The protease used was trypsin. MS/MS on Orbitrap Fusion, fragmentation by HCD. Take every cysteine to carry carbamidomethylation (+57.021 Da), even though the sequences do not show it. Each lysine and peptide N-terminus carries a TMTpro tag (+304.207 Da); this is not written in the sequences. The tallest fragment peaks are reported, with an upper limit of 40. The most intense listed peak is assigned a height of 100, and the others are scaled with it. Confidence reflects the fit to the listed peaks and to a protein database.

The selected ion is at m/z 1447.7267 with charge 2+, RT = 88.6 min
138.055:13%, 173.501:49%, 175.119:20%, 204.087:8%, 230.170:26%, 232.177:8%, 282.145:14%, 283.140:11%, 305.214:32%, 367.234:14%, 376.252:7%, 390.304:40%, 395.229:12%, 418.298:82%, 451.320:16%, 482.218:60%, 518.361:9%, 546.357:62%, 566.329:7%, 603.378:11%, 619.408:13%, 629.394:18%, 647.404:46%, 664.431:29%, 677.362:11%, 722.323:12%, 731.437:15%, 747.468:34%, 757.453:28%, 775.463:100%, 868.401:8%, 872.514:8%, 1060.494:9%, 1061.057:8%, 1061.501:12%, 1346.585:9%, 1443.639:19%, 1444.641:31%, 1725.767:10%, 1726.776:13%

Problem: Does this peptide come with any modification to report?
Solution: No, there is none to report.

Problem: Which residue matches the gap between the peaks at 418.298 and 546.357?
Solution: The difference is 128.059, which corresponds to glutamine (Q), residue mass 128.059.

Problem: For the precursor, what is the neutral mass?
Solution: 2893.439 Da, obtained as 2 × (m/z − 1.00728).

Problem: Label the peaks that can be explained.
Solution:
175.119,y1
482.218,y3
868.401,y7
1346.585,y11
1443.639,y12
722.323,y12++
1725.767,y15
1060.494,y19++
418.298,b1
546.357,b2
647.404,b3
775.463,b4
872.514,b5
629.394,b3-H2O
757.453,b4-H2O
390.304,a1
518.361,a2
619.408,a3
747.468,a4
282.145,int PPS
283.140,int PGQ
395.229,int PPSL
305.214,whole tag
1444.641,y12 M+1
1726.776,y15 M+1

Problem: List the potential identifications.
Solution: LQTQPPSLPGQPPMYSGTIDCFR (prob. 99%)

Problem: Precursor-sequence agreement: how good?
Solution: Against the calculated m/z of 1447.7286, the error is -1.3 ppm.

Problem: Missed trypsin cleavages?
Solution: No site was missed.

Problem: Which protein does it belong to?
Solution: Mitochondrial carnitine/acylcarnitine carrier protein (Slc25a20, P97521), residues 38 to 60.

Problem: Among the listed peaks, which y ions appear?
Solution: y1, y3, y7, y11, y12, y15 and y19.